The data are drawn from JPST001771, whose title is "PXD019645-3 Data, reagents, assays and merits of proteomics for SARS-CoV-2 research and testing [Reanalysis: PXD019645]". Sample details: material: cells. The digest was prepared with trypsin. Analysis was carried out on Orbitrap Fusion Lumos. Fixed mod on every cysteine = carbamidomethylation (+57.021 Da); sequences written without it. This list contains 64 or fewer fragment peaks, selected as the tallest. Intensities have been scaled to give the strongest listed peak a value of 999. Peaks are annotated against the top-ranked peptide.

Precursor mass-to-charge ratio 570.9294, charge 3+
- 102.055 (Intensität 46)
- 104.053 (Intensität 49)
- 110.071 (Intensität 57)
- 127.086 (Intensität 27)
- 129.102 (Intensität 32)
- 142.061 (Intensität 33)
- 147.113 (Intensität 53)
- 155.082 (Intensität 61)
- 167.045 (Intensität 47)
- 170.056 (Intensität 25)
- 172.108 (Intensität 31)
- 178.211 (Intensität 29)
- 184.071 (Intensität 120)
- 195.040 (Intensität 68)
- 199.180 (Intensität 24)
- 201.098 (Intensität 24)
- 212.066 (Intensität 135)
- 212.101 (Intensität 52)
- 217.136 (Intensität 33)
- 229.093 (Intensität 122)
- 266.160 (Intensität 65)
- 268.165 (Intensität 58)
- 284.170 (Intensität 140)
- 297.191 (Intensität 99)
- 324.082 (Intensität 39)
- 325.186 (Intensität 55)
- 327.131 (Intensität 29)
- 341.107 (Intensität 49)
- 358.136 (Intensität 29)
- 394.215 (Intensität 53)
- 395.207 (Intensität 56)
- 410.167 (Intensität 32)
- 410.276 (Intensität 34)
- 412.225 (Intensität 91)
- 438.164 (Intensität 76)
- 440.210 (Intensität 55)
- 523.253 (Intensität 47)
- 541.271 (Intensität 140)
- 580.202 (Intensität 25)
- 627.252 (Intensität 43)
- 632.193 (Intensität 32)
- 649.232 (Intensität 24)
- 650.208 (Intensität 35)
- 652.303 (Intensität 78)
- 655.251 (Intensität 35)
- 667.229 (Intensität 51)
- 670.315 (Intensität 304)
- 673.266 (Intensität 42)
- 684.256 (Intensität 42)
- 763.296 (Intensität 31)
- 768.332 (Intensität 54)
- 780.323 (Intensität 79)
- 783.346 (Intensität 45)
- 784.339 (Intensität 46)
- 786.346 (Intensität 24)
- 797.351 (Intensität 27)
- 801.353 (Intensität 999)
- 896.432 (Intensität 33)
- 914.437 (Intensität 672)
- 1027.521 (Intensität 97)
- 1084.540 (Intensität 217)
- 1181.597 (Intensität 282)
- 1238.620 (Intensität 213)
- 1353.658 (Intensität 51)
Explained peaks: {"E immonium": 102.055, "M immonium": 104.053, "H immonium": 110.071, "GP-CO internal": 127.086, "y1-H2O": 129.102, "y1": 147.113, "GP internal": 155.082, "a2": 201.098, "b2-NH3": 212.066, "GPG internal": 212.101, "b2": 229.093, "y2-H2O": 266.160, "PGL internal": 268.165, "y2": 284.170, "GPGL internal": 325.186, "DGPG internal": 327.131, "b3-NH3": 341.107, "b3": 358.136, "y3-H2O": 394.215, "y3-NH3": 395.207, "y3": 412.225, "y4": 541.271, "y5-H2O": 652.303, "b7-NH3": 667.229, "y5": 670.315, "b7": 684.256, "b8-NH3": 780.323, "y6-H2O": 783.346, "y6": 801.353, "y7-H2O": 896.432, "y7": 914.437, "y8": 1027.521, "y9": 1084.540, "y10": 1181.597, "y11": 1238.620}
Leading candidate: NNEDGPGLIMEEQHK
ID confidence: very high
Mods: none; Chemical formula: C70H111N21O27S; Calculated monoisotopic mass: 1709.7679 Da; Precursor mass error: -0.9 ppm; Explained intensity: 78%; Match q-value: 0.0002; Measured neutral mass: 1709.766 Da